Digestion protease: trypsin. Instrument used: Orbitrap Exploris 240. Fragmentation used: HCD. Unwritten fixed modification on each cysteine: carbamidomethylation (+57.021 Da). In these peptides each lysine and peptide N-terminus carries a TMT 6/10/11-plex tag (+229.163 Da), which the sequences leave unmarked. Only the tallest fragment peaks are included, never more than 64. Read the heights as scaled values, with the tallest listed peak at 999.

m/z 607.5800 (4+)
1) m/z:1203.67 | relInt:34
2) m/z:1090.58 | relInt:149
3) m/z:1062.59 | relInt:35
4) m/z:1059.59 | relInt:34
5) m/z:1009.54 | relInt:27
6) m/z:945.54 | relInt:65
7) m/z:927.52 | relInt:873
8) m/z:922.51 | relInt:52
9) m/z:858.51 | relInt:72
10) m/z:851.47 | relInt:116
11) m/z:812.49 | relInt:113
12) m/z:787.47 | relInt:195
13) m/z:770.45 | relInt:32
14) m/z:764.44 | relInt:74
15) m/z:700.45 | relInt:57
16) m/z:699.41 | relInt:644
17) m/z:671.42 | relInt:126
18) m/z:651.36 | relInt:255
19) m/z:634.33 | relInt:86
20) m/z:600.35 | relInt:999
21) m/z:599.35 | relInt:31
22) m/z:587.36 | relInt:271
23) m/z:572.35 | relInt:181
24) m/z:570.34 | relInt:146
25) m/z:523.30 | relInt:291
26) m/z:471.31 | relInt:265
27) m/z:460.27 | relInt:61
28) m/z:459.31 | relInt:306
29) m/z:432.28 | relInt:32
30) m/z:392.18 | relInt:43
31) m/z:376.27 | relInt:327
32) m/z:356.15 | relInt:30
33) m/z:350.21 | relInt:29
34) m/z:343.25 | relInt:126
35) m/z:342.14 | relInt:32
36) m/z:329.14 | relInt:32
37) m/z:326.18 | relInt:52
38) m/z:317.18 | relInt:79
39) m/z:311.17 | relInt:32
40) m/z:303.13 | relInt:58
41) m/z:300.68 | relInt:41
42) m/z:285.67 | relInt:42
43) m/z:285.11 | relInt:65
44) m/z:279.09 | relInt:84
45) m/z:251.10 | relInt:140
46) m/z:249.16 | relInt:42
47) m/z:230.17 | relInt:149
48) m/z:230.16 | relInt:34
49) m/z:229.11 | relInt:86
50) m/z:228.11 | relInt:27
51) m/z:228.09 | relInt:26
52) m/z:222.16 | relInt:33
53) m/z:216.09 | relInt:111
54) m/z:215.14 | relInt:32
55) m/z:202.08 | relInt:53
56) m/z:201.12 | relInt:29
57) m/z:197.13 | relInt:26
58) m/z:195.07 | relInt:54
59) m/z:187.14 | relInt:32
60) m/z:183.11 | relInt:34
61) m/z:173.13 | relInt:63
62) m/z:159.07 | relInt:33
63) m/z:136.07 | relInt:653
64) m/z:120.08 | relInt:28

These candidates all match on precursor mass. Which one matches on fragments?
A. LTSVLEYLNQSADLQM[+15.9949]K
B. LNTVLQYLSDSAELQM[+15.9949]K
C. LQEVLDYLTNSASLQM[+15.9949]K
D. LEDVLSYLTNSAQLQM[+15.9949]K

Answer: C

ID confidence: secure
Peak labels:
- Imm-Y, 136.07
- internal SA, 159.07
- internal SL-CO, 173.13
- internal SL-H2O, 183.11
- internal LT-CO, 187.14
- internal LT-H2O, 197.13
- internal SL, 201.12
- internal NS, 202.08
- internal LT, 215.14
- internal TN, 216.09
- internal EV, 229.11
- whole tag, 230.17
- internal DY-CO, 251.10
- internal DY, 279.09
- internal TNS-H2O, 285.11
- internal TNS, 303.13
- y3(2+), 326.18
- b1, 343.25
- y1, 376.27
- internal LDY, 392.18
- y2-CH4SO, 459.31
- b2, 471.31
- y2, 523.30
- a3, 572.35
- y3-CH4SO, 587.36
- b3, 600.35
- y3-NH3, 634.33
- y3, 651.36
- a4, 671.42
- b4, 699.41
- y4, 764.44
- y5-CH4SO, 787.47
- b5, 812.49
- y5, 851.47
- y6-CH4SO, 858.51
- y6, 922.51
- b6, 927.52
- y7-CH4SO, 945.54
- y7, 1009.54
- y8-CH4SO, 1059.59
- a7, 1062.59
- b7, 1090.58
- b8, 1203.67